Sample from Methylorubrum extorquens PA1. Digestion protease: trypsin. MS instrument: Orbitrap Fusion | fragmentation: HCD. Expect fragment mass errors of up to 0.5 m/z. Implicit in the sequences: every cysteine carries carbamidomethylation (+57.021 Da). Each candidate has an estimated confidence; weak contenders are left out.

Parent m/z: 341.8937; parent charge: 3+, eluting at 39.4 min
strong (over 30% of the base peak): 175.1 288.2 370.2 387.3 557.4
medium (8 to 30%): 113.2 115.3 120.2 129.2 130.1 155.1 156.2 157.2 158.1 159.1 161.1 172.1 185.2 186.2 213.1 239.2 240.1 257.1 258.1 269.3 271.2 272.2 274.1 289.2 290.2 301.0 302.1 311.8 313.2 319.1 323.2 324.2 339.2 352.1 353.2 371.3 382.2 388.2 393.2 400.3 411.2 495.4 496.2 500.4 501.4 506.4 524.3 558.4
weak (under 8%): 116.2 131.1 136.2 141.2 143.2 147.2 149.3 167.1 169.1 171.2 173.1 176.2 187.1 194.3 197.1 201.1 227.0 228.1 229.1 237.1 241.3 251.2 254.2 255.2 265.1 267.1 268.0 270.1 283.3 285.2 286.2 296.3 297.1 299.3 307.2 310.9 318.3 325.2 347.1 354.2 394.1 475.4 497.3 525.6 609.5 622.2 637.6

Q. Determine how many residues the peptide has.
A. 10 residues.

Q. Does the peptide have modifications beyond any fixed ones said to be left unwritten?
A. The answer is no.

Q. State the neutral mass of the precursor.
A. Using (m/z − 1.00728) × 3, the mass is 1022.659 Da.

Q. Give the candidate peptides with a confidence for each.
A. GKAIPGLVLR
P(correct): 99%

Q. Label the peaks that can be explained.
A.
129.2	b3++
158.1	y1-NH3 or a2
169.1	b2-NH3
175.1	y1
229.1	a3
257.1	b3
271.2	y2-NH3
288.2	y2
370.2	b4
371.3	b4 isotope
387.3	y3
388.2	y3 isotope
500.4	y4
501.4	y4 isotope
524.3	b6
557.4	y5
558.4	y5 isotope

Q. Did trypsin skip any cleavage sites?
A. The peptide has 1, after K2.

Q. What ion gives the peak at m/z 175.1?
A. The peak at m/z 175.1 is y1: the last residue (R), charge 1+.

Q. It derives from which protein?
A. Uncharacterized protein (KEC54_02065, A0AAX3WIG8), residues 137 to 146 (shared; other genes: 2).